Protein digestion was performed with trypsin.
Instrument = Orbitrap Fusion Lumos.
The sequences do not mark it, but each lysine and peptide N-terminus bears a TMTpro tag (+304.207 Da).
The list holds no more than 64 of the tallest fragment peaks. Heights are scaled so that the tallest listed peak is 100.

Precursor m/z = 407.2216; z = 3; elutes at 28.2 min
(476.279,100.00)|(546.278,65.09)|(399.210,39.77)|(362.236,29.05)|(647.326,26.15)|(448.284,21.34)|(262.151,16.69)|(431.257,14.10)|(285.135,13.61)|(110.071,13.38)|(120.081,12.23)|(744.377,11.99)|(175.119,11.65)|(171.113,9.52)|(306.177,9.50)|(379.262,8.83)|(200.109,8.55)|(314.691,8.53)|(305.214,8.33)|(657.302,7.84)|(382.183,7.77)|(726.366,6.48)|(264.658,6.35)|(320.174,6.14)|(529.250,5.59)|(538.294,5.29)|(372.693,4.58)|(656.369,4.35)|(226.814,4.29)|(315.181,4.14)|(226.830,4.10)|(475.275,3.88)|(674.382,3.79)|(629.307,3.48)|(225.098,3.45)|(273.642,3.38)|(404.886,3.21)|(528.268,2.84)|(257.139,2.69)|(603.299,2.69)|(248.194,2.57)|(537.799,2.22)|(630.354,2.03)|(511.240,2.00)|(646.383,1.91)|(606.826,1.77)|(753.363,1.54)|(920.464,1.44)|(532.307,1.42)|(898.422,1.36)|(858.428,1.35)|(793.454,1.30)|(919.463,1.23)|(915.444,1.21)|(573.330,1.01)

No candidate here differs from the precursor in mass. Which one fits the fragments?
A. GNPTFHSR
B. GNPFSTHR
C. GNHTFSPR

Select A (GNPTFHSR). Ion types: b and y; matched: 14 for A, 8 for B and 6 for C.

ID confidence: 99%
Ions assigned: 110.071: imm. H | 120.081: imm. F | 175.119: y1 | 200.109: y3 2+ | 225.098: int HS | 257.139: int FH-CO | 262.151: y2 | 273.642: y4 2+ | 285.135: int FH | 305.214: whole tag | 362.236: b1 | 372.693: y6 2+ | 382.183: y3-NH3 | 399.210: y3 | 448.284: a2 | 476.279: b2 | 528.268: y4-H2O | 529.250: y4-NH3 | 546.278: y4 | 573.330: b3 | 646.383: a4 | 647.326: y5 | 656.369: b4-H2O | 674.382: b4 | 726.366: y6-H2O | 744.377: y6 | 858.428: y7